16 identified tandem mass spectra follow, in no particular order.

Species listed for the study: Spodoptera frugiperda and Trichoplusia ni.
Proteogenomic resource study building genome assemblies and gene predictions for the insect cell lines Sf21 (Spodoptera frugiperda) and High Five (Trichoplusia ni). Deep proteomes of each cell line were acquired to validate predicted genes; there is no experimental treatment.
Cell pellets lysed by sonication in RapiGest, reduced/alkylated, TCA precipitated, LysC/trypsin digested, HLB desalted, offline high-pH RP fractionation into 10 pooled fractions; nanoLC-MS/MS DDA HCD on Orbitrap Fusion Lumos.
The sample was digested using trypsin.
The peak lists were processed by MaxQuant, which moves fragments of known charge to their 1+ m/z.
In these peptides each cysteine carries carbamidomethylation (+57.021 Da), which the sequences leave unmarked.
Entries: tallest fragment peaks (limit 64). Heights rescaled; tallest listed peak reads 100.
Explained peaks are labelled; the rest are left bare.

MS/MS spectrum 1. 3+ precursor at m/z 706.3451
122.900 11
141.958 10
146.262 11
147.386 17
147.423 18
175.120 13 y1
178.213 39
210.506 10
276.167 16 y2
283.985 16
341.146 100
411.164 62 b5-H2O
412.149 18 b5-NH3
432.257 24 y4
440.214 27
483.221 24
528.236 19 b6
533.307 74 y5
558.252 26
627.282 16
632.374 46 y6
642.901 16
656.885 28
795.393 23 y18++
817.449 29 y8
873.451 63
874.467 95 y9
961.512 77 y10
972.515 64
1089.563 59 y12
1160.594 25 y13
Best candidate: EGGNAVPSSSAAGASGNAVTGVTR
Match confidence: highly likely
Could also be: none

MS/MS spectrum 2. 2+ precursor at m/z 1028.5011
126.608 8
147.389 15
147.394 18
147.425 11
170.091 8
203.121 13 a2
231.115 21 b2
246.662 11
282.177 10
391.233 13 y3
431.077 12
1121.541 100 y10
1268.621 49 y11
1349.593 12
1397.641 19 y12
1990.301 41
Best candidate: VMLDTVEFPNTTTESPFK
Match confidence: highly likely
Could also be: none

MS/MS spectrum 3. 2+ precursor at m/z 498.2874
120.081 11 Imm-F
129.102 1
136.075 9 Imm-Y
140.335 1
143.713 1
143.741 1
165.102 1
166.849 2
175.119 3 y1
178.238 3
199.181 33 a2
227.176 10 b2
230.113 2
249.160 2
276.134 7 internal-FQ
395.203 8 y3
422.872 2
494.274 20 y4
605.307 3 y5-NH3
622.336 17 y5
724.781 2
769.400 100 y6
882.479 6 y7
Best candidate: LIFQVGYR
Match confidence: almost certain
Could also be: none

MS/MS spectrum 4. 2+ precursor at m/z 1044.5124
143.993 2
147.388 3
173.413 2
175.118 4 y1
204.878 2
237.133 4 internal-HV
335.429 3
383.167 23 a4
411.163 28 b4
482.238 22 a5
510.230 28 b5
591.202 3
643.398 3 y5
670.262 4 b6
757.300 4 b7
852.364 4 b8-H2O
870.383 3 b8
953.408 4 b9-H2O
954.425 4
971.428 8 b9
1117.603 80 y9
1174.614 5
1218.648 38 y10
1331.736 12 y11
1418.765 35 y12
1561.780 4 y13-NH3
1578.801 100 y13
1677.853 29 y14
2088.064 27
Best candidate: GTDHVCSLTPTEFQQLVR
Match confidence: highly likely
Could also be: none

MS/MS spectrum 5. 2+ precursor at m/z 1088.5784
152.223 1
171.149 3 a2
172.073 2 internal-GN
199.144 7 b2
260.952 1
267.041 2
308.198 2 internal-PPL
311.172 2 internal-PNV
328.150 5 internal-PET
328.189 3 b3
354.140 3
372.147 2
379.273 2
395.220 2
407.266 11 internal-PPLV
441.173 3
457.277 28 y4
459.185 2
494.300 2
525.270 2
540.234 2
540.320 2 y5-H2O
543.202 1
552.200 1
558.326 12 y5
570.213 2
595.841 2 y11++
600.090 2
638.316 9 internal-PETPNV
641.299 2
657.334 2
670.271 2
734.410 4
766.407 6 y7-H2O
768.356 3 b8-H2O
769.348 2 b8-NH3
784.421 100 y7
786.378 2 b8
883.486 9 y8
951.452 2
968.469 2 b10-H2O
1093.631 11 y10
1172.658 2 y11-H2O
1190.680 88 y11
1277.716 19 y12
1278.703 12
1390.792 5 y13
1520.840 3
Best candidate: VVEAGNSEISPPLVPETPNVK
Match confidence: almost certain
Could also be: none

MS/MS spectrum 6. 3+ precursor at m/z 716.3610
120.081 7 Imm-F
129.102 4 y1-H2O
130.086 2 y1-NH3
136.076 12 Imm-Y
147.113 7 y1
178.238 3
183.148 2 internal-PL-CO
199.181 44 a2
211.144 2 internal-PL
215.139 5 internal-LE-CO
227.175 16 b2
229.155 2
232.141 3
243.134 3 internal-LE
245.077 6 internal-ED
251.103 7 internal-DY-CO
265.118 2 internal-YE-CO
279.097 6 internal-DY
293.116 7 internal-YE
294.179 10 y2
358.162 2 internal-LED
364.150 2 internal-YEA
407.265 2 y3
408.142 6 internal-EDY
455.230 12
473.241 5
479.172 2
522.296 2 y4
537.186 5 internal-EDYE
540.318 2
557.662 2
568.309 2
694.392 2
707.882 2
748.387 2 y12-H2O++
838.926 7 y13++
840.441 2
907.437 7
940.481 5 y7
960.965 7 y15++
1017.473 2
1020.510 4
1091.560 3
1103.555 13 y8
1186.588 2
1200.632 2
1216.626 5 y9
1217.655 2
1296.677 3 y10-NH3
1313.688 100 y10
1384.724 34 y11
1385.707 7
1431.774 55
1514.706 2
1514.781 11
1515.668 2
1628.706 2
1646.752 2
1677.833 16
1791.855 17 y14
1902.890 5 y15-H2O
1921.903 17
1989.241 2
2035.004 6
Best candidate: LLEDYEAPLYFRDDLFK
Match confidence: almost certain
Could also be: none

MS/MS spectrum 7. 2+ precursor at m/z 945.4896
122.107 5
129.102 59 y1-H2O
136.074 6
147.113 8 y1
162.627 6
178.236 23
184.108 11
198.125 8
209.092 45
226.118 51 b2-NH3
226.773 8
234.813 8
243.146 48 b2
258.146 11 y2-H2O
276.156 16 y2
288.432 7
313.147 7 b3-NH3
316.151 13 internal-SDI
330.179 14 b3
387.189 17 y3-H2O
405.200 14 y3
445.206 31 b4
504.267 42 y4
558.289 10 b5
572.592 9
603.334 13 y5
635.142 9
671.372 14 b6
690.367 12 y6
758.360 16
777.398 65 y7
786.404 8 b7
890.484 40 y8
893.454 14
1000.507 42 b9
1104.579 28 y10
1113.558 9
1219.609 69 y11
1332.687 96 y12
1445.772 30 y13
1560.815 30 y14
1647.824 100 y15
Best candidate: NKSDILDDVISSVVEEK
Match confidence: almost certain
Could also be: none

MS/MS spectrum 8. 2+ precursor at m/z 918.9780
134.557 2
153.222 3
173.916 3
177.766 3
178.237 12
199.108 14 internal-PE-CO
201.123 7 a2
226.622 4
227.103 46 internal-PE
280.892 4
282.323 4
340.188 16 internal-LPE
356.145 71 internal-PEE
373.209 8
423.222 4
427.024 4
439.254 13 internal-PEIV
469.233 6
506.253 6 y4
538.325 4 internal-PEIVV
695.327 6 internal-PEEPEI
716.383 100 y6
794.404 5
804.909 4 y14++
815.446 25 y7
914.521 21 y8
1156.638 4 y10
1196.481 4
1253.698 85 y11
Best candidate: DLPEEPEIVVPIEETK
Match confidence: highly likely
Could also be: none

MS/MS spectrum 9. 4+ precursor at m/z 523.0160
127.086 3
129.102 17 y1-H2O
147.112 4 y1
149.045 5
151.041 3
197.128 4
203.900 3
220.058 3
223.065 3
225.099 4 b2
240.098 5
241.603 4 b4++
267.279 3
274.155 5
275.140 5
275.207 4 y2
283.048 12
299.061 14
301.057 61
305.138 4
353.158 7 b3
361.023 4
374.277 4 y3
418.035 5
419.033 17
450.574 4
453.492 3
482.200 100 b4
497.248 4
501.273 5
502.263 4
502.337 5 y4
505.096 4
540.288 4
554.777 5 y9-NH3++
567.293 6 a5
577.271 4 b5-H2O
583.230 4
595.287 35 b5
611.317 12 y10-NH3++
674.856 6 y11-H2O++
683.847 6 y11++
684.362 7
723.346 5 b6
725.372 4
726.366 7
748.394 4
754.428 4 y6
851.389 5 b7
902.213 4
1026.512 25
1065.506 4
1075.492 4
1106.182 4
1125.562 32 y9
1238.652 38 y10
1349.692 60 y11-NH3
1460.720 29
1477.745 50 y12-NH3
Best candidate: HSQELQQLNEQHDQVKK
Match confidence: almost certain
Could also be: none

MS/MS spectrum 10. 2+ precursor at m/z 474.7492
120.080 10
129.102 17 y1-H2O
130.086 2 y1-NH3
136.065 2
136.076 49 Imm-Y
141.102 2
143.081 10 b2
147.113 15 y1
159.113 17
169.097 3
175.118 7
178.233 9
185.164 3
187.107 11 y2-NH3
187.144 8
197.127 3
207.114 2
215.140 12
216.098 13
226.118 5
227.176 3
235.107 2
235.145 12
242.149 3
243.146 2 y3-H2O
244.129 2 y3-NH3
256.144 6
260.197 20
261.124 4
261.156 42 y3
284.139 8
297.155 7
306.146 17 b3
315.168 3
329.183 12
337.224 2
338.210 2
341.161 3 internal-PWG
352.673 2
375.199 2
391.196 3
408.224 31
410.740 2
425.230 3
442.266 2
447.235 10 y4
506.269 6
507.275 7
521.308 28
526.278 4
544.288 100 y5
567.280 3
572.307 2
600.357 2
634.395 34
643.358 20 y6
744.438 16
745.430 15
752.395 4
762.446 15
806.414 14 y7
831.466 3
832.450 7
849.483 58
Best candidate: AAYVPWGGK
Match confidence: almost certain
Could also be: none

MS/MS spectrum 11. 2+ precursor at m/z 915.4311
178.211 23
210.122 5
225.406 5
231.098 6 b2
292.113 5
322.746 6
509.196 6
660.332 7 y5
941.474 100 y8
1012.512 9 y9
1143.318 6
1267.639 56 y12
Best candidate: TESGSTPASAPPSPWETK
Match confidence: highly likely
Could also be: none

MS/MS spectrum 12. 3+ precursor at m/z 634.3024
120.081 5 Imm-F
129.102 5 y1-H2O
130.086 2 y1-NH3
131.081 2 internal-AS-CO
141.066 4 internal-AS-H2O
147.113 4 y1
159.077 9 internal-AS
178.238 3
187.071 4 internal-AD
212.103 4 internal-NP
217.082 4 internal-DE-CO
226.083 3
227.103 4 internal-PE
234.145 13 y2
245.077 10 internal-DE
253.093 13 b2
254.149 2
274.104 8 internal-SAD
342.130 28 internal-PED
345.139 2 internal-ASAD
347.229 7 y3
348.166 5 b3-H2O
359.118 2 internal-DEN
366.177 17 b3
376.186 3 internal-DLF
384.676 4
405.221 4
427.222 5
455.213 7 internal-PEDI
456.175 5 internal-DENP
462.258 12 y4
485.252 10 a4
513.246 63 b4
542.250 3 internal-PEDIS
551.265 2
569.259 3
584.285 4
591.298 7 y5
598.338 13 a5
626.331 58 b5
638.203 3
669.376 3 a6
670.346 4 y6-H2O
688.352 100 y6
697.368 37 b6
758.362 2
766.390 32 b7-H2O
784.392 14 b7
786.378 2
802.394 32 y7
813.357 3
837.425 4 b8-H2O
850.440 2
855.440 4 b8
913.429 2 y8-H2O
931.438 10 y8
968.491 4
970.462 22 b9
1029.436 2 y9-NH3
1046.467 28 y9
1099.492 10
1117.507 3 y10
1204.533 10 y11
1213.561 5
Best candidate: HDLFIASADENPEDISK
Match confidence: almost certain
Could also be: none

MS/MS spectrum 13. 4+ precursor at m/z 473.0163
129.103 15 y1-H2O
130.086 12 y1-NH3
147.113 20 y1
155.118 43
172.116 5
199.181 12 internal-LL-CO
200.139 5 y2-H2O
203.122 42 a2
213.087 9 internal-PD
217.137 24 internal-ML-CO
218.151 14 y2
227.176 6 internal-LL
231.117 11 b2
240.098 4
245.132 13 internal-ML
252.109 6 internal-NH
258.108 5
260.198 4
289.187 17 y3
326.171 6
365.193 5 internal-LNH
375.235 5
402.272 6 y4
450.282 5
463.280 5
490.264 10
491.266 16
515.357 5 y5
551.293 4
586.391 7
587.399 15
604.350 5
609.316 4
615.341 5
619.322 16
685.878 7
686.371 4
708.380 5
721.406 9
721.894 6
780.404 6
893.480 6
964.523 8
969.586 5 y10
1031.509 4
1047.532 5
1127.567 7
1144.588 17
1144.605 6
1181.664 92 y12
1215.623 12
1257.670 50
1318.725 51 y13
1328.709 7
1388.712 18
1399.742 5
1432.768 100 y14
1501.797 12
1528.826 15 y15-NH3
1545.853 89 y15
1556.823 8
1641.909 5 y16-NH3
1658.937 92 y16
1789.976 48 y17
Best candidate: VMLLNHPDRGGSPLIAAK
Match confidence: almost certain
Could also be: none

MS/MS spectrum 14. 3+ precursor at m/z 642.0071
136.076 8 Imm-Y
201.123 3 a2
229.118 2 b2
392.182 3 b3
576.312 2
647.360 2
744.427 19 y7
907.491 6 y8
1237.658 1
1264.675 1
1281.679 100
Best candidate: DLYLAAEQIYPAINTTK
Match confidence: highly likely
Could also be: none

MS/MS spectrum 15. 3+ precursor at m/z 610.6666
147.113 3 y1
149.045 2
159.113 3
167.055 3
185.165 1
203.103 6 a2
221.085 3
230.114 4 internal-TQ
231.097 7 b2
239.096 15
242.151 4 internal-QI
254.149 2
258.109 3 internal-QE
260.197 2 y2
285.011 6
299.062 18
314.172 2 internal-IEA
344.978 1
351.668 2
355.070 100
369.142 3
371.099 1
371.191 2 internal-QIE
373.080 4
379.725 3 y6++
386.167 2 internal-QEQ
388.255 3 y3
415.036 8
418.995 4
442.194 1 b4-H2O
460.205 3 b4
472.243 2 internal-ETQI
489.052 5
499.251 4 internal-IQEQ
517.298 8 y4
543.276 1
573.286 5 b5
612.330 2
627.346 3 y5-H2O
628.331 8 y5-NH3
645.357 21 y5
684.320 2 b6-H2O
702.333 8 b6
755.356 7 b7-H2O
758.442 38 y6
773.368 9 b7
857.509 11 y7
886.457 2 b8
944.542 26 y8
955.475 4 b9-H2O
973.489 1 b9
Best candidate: TETQIEALSVIQEQLK
Match confidence: almost certain
Could also be: none

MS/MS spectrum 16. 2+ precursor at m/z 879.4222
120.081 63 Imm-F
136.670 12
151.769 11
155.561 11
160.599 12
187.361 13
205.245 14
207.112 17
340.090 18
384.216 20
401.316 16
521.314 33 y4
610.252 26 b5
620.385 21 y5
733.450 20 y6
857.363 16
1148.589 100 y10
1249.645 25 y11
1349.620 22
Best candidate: [-17.0265]-QYSFTGDQDIVNFIK
Match confidence: highly likely
Could also be: none